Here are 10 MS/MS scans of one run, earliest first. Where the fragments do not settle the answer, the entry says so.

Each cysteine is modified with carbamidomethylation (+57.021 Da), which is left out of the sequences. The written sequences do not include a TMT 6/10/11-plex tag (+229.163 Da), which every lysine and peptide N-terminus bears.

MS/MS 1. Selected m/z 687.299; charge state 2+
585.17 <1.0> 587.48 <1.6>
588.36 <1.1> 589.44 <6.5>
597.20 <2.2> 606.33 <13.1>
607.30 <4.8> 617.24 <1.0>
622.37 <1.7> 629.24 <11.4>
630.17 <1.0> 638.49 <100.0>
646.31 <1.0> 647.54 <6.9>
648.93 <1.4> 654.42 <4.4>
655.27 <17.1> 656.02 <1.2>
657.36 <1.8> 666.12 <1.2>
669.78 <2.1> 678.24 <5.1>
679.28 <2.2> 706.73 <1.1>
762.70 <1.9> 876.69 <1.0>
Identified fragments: 597.20: b_3, 638.49: precursor-H3PO4^2+, 657.36: b_5-H3PO4, 678.24: precursor-H2O^2+
First choice: S(ph)TVASCM(ox)HR - 40% / STVAS(ph)CM(ox)HR - 35% / ST(ph)VASCM(ox)HR - 20%
Taxon: Mus musculus

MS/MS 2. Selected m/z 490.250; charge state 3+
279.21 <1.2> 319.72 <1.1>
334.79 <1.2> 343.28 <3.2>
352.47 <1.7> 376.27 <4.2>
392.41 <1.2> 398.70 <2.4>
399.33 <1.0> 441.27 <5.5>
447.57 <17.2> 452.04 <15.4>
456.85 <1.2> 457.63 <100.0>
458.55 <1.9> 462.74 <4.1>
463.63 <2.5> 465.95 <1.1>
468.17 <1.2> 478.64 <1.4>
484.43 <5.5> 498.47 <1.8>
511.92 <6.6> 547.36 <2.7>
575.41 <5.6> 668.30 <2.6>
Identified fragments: 376.27: y_1, 398.70: b_5-H3PO4^2+, 447.57: b_5^2+ or y_2, 452.04: y_6-H3PO4^2+, 457.63: precursor-H3PO4^3+, 462.74: b_6-H3PO4^2+, 484.43: precursor-H2O^3+, 511.92: b_6^2+, 547.36: b_7^2+, 575.41: y_3, 668.30: b_4-H3PO4
First choice: THS(ph)MQQAK - 85% / T(ph)HSMQQAK - 15%
Modifications: phosphorylation on S3
Molecular formula: C53[13C]8H104N15[15N]2O20PS
Intensity explained: 86%
Taxon: Mus musculus

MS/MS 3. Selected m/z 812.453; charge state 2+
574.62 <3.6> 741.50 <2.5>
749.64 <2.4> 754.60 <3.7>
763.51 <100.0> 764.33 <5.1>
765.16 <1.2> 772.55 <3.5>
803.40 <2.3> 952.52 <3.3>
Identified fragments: 741.50: y_4, 763.51: precursor-H3PO4^2+, 803.40: precursor-H2O^2+, 952.52: b_7-H3PO4
First choice: AQGQIRS(ph)PTK - 60%

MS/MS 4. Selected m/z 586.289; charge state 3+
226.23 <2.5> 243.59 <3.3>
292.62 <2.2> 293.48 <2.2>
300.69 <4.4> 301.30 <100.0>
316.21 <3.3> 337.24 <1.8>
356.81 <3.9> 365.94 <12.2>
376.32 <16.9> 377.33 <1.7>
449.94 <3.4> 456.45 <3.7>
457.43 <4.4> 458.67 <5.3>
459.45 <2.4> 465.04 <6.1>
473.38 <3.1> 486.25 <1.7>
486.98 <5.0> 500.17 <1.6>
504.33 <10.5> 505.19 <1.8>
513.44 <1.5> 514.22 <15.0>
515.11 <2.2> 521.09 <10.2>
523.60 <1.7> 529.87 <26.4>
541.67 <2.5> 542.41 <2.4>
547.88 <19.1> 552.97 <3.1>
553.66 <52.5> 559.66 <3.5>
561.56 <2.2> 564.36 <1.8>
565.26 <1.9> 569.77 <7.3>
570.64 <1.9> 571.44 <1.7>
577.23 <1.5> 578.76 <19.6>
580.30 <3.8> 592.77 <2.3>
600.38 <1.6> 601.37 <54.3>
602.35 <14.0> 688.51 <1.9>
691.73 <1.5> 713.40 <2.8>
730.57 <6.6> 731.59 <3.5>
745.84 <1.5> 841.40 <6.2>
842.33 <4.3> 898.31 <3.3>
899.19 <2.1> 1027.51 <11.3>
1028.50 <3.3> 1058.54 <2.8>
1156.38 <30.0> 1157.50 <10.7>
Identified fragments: 301.30: y_3^2+, 365.94: y_4^2+, 376.32: y_1, 377.33: y_1 isotope, 504.33: y_2, 505.19: y_2 isotope, 514.22: b_7^2+, 529.87: b_8-H3PO4^2+, 553.66: precursor-H3PO4^3+, 569.77: b_8-H2O^2+, 578.76: b_8^2+, 601.37: y_3, 602.35: y_3 isotope, 730.57: y_4, 731.59: y_4 isotope, 841.40: b_5, 842.33: b_5 isotope, 898.31: b_6, 899.19: b_6 isotope, 1027.51: b_7, 1028.50: b_7 isotope, 1058.54: b_8-H3PO4, 1156.38: b_8, 1157.50: b_8 isotope
First choice: STS(ph)QQGEEPQK - 40% / S(ph)TSQQGEEPQK - 30% / ST(ph)SQQGEEPQK - 30%
Taxon: Mus musculus

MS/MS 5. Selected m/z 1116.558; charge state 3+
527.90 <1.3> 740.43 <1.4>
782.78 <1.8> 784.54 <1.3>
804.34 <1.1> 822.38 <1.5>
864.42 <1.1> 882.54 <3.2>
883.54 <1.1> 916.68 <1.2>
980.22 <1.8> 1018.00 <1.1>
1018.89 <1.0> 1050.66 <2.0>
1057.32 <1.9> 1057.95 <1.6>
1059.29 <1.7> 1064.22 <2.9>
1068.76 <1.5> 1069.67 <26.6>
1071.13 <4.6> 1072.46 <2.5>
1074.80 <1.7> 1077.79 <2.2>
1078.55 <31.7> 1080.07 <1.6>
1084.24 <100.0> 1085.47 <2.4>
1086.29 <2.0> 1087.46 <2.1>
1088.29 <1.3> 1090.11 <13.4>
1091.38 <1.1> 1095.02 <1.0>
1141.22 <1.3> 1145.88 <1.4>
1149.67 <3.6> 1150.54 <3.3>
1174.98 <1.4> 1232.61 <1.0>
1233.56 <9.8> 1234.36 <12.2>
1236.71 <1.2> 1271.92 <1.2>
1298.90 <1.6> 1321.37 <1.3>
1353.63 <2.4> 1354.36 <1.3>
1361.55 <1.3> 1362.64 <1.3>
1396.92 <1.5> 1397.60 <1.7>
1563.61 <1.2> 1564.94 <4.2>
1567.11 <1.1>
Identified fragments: 882.54: b_5, 883.54: b_5 isotope, 1069.67: y_11-H2O, 1084.24: precursor-H3PO4^3+, 1087.46: y_11, 1088.29: y_11 isotope, 1149.67: y_23^2+, 1233.56: y_25^2+
First choice: QTS(ph)QQPAGPPAQQRPPPQGGPPQPGPGPQR - 65% / QT(ph)SQQPAGPPAQQRPPPQGGPPQPGPGPQR - 25%
Taxon: Mus musculus

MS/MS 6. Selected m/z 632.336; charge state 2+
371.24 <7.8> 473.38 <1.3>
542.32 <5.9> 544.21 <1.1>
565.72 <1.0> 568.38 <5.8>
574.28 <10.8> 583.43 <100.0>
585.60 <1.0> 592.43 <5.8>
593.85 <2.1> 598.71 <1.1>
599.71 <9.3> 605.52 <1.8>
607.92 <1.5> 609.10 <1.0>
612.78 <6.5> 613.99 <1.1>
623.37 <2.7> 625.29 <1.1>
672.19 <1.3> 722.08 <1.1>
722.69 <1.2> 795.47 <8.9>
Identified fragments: 371.24: y_3, 542.32: b_4, 583.43: precursor-H3PO4^2+, 623.37: precursor-H2O^2+, 795.47: b_7-H3PO4
First choice: GVGVPSS(ph)PVR - 75% / GVGVPS(ph)SPVR - 15%
Taxon: Mus musculus

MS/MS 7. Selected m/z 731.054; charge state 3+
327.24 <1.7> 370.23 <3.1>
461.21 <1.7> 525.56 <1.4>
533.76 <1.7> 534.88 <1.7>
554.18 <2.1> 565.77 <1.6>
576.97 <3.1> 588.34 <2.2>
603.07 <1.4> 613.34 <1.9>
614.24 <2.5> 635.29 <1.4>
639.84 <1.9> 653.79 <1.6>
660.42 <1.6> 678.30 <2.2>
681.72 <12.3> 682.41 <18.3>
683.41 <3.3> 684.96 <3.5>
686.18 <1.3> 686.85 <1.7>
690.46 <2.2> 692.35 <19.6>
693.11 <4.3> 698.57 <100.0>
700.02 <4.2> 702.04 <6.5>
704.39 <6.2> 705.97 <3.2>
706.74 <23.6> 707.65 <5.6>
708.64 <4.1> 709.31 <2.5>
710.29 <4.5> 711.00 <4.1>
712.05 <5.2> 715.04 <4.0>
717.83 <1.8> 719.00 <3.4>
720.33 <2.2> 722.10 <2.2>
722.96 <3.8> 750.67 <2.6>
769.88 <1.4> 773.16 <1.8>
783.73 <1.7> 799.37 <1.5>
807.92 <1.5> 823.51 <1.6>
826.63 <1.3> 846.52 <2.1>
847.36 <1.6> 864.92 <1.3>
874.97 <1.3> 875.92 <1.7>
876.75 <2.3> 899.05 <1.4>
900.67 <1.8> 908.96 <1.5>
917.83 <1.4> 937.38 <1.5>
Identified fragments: 692.35: y_5, 698.57: precursor-H3PO4^3+, 722.96: y_9^2+
First choice: DLTTSS(ph)VEKDSGGK - 55% / DLTTS(ph)SVEKDSGGK - 25%

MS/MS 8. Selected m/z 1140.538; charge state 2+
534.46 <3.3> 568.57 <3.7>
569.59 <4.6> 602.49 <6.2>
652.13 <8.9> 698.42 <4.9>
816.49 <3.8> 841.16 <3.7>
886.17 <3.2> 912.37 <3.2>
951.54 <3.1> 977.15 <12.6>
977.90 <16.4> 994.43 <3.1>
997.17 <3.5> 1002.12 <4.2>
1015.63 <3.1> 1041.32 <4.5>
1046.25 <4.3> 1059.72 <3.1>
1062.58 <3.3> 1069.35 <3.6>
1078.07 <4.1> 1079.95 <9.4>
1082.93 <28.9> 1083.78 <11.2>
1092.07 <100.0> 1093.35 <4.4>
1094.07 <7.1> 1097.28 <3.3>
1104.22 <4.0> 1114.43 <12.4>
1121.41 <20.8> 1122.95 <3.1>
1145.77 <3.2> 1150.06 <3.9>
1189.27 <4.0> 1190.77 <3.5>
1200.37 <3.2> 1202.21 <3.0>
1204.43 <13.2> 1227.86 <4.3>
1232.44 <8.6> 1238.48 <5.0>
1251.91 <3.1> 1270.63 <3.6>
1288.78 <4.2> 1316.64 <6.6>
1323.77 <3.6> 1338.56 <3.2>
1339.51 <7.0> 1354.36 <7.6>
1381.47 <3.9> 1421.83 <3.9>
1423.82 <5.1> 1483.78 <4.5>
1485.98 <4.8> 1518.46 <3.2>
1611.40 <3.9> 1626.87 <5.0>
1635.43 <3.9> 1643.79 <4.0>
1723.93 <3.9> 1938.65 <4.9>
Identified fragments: 569.59: b_3, 602.49: y_3, 698.42: b_4, 951.54: b_7-H3PO4
First choice: LPEEPSS(ph)EDEQQPEK - 60% / LPEEPS(ph)SEDEQQPEK - 30%
Taxon: Mus musculus

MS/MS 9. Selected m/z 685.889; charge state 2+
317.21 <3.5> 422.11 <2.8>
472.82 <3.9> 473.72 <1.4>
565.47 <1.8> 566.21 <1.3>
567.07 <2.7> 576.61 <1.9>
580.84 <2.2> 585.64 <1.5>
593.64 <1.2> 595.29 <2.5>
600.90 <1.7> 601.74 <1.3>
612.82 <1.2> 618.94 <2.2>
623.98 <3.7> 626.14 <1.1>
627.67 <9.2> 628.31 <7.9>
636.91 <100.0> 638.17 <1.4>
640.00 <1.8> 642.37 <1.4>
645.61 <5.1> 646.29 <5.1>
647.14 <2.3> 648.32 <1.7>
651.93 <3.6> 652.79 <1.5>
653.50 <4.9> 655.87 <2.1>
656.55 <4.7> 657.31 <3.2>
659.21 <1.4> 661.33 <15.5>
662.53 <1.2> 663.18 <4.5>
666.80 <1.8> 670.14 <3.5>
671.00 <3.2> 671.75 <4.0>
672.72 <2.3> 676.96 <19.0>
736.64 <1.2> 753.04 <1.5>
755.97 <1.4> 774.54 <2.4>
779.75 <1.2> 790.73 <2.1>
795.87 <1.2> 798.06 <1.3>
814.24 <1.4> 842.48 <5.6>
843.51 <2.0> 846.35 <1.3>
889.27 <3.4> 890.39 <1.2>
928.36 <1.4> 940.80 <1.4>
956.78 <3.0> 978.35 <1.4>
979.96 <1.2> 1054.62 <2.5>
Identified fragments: 317.21: b_1, 636.91: precursor-H3PO4^2+, 656.55: y_3, 676.96: precursor-H2O^2+, 956.78: y_7-H3PO4, 1054.62: y_7
First choice: SPSTIS(ph)LK - 30% / SPS(ph)TISLK - 30% / SPST(ph)ISLK - 5%

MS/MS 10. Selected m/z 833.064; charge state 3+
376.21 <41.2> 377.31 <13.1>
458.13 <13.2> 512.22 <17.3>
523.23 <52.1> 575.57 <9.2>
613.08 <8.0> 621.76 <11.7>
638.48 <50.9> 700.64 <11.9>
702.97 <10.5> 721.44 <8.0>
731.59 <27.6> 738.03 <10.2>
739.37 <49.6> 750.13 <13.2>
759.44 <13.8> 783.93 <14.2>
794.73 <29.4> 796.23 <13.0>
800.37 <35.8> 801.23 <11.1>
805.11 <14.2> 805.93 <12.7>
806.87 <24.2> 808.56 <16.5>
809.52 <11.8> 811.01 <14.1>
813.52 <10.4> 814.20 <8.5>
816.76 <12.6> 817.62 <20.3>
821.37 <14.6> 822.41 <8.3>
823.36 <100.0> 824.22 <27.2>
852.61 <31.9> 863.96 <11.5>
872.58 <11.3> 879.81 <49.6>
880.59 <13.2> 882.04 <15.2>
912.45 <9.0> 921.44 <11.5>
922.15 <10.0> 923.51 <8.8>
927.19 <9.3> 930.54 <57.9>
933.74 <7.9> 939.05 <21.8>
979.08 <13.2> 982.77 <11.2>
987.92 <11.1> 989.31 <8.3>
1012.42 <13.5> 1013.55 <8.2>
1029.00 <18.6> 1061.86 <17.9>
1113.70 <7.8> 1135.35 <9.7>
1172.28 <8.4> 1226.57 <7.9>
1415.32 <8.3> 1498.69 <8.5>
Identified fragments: 376.21: y_1, 377.31: y_1 isotope, 458.13: b_2, 523.23: y_2, 621.76: y_8^2+, 638.48: y_3, 721.44: y_4-H2O, 731.59: b_5, 739.37: y_4, 750.13: b_11^2+, 800.37: precursor-H3PO4^3+, 823.36: b_12^2+, 852.61: y_5, 879.81: b_13^2+, 921.44: b_14-H2O^2+, 930.54: b_14^2+, 939.05: b_15-H3PO4^2+, 979.08: b_15-H2O^2+, 987.92: b_15^2+, 1113.70: y_7, 1498.69: b_11
First choice: EVSADVS(ph)EEENFLTDFK - 70% / EVS(ph)ADVSEEENFLTDFK - 30%
Taxon: Mus musculus

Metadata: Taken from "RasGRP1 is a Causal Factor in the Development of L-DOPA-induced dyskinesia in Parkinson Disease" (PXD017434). Taxon: Mus musculus. The study asks how striatal RasGRP1 contributes to L-DOPA-induced dyskinesia in a 6-hydroxydopamine lesioned mouse model of Parkinson disease. Striatum from wild type and RasGRP1 knockout mice treated with L-DOPA was analysed by TMT-labelled phosphoproteomics, with both genotypes multiplexed in each plex. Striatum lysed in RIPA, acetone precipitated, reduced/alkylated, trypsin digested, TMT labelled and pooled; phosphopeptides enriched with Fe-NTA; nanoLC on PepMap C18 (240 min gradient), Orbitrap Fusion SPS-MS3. The sample: material: striatum; treatment: L-DOPA; extract: phosphopeptide enrichment (Fe-NTA). Protein cleavage by trypsin. Fragmentation: CID; instrument: Orbitrap Fusion. Low-resolution MS/MS; allow 0.5 m/z on fragment masses.